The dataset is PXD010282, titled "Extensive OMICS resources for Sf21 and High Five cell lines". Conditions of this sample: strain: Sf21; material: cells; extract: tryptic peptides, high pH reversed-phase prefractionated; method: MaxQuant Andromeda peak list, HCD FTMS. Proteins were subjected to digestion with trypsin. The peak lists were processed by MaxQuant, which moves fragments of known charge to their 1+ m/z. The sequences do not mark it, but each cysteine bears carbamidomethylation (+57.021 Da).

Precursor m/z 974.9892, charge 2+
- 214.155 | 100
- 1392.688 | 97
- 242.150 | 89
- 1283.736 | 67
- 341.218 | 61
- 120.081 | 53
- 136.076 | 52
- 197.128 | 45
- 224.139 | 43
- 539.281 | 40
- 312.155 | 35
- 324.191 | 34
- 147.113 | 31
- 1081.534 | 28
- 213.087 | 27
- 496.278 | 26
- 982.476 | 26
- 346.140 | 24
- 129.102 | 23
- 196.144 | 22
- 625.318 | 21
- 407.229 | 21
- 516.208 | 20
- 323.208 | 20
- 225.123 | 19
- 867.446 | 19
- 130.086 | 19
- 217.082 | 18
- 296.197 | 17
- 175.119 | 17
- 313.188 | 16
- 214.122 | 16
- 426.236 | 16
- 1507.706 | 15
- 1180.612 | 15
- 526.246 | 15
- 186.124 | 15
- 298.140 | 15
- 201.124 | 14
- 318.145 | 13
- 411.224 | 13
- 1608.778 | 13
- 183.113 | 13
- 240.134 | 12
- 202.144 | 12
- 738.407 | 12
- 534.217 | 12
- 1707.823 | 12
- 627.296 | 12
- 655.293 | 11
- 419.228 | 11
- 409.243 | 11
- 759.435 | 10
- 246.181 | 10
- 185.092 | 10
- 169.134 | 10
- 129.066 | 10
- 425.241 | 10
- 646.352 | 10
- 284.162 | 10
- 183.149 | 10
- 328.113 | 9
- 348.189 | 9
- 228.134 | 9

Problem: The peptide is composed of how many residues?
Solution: Its length is 17 residues.

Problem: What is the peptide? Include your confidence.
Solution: QLVTDPDVVDEIESYVK
Est. probability: 0.99

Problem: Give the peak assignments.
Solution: y(1)-H2O (129.102); y(1)-NH3 (130.086); Y immonium (136.076); y(1) (147.113); int. VT-H2O (183.113); int. DP-CO (185.092); int. VT (201.124); int. DP (213.087); a(2) (214.155); int. TD (217.082); b(2)-H2O (224.139); b(2)-NH3 (225.123); b(2) (242.150); y(2) (246.181); int. PDV (312.155); b(3)-H2O (323.208); b(3)-NH3 (324.191); int. DPD (328.113); b(3) (341.218); y(3) (409.243); int. PDVV (411.224); b(4)-NH3 (425.241); y(4) (496.278); b(5)-H2O (539.281); y(5) (625.318); int. PDVVDE (655.293); y(6) (738.407); y(7) (867.446); y(8) (982.476); y(9) (1081.534); y(10) (1180.612); y(12) (1392.688); y(13) (1507.706); y(14) (1608.778); y(15) (1707.823)

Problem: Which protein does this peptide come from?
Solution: Uncharacterized protein LOC118280685 isoform X1 (LOC118280685, A0A9R0EYU7, Spodoptera frugiperda), residues 2223 to 2239 (other genes whose proteins hold it: 1).

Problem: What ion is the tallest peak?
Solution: Peak at m/z 214.155, assigned a(2): the first 2 residues (QL), charge 1+, minus CO.

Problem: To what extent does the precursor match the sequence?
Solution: Compared with the calculated m/z (974.9911), the error amounts to -2.0 ppm.